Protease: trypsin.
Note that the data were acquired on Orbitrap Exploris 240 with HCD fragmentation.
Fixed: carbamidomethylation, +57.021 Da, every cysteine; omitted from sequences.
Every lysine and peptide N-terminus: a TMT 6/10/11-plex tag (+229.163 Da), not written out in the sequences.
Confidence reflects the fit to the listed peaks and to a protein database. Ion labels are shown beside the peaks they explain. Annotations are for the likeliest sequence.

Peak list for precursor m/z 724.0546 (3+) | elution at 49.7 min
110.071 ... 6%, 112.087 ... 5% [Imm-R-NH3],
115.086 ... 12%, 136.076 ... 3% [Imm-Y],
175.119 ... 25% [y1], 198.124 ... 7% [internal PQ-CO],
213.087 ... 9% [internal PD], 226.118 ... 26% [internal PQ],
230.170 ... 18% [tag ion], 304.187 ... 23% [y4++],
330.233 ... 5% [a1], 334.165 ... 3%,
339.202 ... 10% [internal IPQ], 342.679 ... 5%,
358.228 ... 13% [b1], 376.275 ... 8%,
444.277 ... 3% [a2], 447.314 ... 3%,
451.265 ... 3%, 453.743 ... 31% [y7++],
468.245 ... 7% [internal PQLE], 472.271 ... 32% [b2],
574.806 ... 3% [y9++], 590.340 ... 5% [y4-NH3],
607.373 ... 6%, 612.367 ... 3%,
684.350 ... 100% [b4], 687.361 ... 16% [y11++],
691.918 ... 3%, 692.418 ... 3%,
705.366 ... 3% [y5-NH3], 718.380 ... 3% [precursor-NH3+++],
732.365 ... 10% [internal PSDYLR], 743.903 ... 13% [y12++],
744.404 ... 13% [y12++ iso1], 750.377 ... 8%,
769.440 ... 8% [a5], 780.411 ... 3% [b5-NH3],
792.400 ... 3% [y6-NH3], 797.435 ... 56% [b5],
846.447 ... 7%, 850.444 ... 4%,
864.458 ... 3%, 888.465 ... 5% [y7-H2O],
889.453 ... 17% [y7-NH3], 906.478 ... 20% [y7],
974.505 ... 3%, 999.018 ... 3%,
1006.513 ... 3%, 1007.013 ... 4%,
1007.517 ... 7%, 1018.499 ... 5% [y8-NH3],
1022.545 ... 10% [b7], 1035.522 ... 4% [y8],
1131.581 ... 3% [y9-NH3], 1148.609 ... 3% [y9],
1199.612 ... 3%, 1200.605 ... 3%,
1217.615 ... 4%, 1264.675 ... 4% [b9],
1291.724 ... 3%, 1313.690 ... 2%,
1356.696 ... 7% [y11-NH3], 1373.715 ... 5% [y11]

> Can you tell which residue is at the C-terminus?
Arginine, R.

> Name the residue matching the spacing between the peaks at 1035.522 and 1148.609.
Here the gap is 113.087, a match for leucine or isoleucine (L/I) with its residue mass of 113.084.

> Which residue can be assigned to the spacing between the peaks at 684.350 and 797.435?
Measured gap 113.085 versus residue mass 113.084: a match to leucine or isoleucine (L/I).

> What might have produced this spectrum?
{"QNPDIPQLEPSDYLRR": 0.99}